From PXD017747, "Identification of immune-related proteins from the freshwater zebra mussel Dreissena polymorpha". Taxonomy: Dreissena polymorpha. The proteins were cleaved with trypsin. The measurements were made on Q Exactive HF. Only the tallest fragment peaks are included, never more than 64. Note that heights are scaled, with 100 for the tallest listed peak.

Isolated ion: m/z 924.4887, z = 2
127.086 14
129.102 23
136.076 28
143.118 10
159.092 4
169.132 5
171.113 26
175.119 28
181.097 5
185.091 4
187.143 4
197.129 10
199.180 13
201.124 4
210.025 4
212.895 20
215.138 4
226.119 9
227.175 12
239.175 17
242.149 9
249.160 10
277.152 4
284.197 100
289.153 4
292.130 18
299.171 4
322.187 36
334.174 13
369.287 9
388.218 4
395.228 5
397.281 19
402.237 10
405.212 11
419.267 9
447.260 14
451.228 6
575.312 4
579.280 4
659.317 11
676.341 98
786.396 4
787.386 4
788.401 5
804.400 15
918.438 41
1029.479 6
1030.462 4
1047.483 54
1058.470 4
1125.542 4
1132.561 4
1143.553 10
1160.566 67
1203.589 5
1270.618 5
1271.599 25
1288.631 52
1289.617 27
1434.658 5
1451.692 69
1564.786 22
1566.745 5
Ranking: {"GLIIYQLENQPQEFR": "99%"}
Theoretical neutral mass: 1846.9577 Da; Error: +2.8 ppm; Explained intensity: 77%; Backbone bonds with an ion: 12 of 14; Precursor neutral mass: 1846.963 Da
Fragment matches: {"imm(Y)": 136.076, "a2+": 143.118, "b2+": 171.113, "y1+": 175.119, "int LI-CO": 199.180, "int QP": 226.119, "int LI": 227.175, "int QL": 242.149, "int IY-CO": 249.160, "int IY": 277.152, "b3+": 284.197, "int YQ": 292.130, "y2+": 322.187, "a4+": 369.287, "b4+": 397.281, "int IYQ": 405.212, "y3+": 451.228, "y5-NH3+": 659.317, "y5+": 676.341, "y6-H2O+": 786.396, "y6+": 804.400, "y7+": 918.438, "y8-H2O+": 1029.479, "y8-NH3+": 1030.462, "y8+": 1047.483, "y9-NH3+": 1143.553, "y9+": 1160.566, "y10-H2O+": 1270.618, "y10-NH3+": 1271.599, "y10+": 1288.631, "y11-NH3+": 1434.658, "y11+": 1451.692, "y12+": 1564.786}